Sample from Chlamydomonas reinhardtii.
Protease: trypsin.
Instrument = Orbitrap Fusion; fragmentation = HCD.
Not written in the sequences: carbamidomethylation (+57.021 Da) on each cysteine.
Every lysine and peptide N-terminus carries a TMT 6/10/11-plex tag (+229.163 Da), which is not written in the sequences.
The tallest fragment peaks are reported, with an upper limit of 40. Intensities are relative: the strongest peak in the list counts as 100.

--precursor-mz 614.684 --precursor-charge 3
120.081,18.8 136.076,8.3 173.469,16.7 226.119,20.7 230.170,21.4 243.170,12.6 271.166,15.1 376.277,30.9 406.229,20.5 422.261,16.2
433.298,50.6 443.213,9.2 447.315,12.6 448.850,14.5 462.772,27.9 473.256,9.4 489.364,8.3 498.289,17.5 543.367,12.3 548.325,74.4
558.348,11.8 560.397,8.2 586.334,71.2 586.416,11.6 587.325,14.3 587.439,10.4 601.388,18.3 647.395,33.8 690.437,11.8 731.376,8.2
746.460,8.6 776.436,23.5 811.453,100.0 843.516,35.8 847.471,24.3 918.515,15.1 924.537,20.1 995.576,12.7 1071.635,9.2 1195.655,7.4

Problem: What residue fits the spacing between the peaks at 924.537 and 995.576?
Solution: A residue mass of 71.037, that of alanine (A), matches the observed gap of 71.039.

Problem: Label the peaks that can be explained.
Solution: 376.277: y1+; 433.298: y2+; 548.325: y3+; 647.395: y4+; 776.436: y5+; 847.471: y6+; 918.515: y7+; 473.256: b2+; 811.453: b5+; 924.537: b6+; 995.576: b7+; 1195.655: b9+; 558.348: a3+; 226.119: internal PQ; 230.170: whole tag

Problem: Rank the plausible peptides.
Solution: ENIPQIAAEVDGK
Est. probability: 99%

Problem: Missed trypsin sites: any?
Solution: No.